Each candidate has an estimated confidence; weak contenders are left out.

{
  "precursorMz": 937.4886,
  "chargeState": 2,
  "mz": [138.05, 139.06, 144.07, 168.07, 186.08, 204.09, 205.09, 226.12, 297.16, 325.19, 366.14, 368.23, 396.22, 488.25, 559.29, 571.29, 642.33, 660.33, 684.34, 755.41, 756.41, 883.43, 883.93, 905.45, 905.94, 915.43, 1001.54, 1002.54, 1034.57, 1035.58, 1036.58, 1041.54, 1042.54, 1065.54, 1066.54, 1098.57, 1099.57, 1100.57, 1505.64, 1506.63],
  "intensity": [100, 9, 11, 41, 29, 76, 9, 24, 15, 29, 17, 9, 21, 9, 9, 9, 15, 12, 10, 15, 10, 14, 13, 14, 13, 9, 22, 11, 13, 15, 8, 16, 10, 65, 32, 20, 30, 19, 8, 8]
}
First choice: no peptide assigned
Neutral mass: 1872.963 Da

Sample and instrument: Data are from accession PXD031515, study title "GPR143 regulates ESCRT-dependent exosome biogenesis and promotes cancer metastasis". Origin (species): Homo sapiens. The instrument in this experiment was Q Exactive. Fragment tolerance: 0.5 m/z.